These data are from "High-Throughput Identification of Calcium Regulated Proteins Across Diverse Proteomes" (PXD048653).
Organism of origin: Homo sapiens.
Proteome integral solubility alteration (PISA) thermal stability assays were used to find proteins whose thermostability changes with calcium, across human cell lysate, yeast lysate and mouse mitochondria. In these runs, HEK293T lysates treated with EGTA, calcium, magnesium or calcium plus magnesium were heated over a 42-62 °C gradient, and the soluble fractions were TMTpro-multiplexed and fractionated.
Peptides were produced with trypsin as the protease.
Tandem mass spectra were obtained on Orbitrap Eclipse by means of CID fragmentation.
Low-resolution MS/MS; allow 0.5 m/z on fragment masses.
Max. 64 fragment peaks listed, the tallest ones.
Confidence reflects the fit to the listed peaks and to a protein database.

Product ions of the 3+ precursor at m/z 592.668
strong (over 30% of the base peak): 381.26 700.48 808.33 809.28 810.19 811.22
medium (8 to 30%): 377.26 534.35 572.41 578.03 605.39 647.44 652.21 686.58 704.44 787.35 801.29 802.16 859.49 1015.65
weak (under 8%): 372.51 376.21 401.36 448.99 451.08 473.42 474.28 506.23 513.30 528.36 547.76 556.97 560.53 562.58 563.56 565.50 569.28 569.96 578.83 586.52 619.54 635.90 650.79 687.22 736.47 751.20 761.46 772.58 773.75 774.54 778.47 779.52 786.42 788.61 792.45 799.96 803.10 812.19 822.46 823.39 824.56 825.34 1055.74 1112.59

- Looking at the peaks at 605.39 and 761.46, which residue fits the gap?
  Spacing 156.07 -> arginine (R), residue mass 156.10.

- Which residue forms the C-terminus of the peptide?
  R = arginine.

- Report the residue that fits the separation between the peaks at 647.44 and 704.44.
  The distance between the peaks is 57.00, which fits the residue mass of glycine (G), 57.02.

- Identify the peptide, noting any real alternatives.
  [TMTpro]-ATGLGPVDRVETTR (99%)

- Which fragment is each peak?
  377.26 -> y3, 605.39 -> y5, 761.46 -> y6, 381.26 -> y6++, 565.50 -> y10++, 376.21 -> b1, 534.35 -> b3, 647.44 -> b4, 704.44 -> b5, 1015.65 -> b8, 635.90 -> b10++, 700.48 -> b11++, 801.29 -> b13++, 859.49 -> y7-NH3